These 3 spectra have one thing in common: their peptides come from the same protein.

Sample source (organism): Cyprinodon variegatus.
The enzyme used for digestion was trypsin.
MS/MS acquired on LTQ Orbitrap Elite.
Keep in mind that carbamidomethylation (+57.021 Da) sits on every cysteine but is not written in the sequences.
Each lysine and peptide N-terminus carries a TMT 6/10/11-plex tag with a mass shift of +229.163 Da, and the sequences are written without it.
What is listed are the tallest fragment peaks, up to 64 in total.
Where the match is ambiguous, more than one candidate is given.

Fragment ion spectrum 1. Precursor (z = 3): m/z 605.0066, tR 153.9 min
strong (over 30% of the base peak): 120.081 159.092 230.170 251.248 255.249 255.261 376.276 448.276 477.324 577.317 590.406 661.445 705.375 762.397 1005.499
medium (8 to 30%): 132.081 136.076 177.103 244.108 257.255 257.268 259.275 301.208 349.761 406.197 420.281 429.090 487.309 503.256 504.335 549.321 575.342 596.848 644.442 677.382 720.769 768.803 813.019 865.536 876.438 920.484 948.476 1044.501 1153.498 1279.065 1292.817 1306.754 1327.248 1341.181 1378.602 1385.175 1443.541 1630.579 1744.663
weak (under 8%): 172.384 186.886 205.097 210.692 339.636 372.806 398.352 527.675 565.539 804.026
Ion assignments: {"120.081": "F immonium", "159.092": "W immonium", "177.103": "internal-GF-28", "205.097": "internal-GF", "230.170": "intact tag", "244.108": "internal-GW", "301.208": "b1", "376.276": "y1", "420.281": "a2", "448.276": "b2", "477.324": "y2", "549.321": "a3", "577.317": "b3", "590.406": "y3", "661.445": "y4", "677.382": "a4", "705.375": "b4", "762.397": "b5", "865.536": "y6", "920.484": "a6", "948.476": "b6", "1005.499": "b7"}
Sequences that fit:
* AFEQGWGFALTK - 0.99

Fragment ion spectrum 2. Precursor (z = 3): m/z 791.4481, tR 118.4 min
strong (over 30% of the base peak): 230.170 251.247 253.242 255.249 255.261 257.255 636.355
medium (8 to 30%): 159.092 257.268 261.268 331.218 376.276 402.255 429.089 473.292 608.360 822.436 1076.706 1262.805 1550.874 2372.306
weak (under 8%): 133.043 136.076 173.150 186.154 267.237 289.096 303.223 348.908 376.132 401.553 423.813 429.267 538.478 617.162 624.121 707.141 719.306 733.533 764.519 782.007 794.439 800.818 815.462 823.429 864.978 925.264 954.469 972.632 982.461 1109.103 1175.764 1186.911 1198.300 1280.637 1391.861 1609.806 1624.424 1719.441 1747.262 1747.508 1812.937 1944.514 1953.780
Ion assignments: {"133.043": "C(cam) immonium", "136.076": "Y immonium", "159.092": "W immonium", "230.170": "intact tag", "303.223": "a1", "331.218": "b1", "376.276": "y1", "402.255": "b2", "423.813": "y3^2", "473.292": "b3", "608.360": "a4", "636.355": "b4", "733.533": "y2", "794.439": "a5", "822.436": "b5", "954.469": "a6", "982.461": "b6", "1076.706": "y5", "1175.764": "y6", "1262.805": "y7"}
Sequences that fit:
* TAAYWCQSVTELKK - 0.99

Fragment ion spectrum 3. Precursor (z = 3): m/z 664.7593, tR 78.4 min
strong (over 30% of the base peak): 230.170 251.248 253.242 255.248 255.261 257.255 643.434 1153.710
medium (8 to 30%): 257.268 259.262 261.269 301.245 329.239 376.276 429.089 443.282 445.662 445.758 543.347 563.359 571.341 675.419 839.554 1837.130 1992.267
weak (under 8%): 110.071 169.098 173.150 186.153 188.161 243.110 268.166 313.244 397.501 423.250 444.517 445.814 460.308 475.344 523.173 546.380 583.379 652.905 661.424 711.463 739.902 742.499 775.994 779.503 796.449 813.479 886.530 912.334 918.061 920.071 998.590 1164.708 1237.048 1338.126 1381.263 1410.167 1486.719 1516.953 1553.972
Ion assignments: {"230.170": "intact tag", "268.166": "internal-VPA", "301.245": "a1", "329.239": "b1", "376.276": "y1", "443.282": "b2", "475.344": "y2", "543.347": "a3", "546.380": "y3", "571.341": "b3", "583.379": "internal-PQK", "643.434": "y4", "675.419": "b8^2", "711.463": "y9^2", "742.499": "y5", "779.503": "internal-PQKPV", "796.449": "b5", "839.554": "y6", "1153.710": "b6", "1992.267": "parent"}
Sequences that fit:
* VNQPQKPVPAVK - 0.99

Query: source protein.
Dihydropyrimidine dehydrogenase [NADP(+)] (A0A3Q2ED11).

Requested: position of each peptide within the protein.
AFEQGWGFALTK (563-574), TAAYWCQSVTELKK (617-630), VNQPQKPVPAVK (912-923).

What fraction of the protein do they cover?
Coverage 4% (38/1022 residues).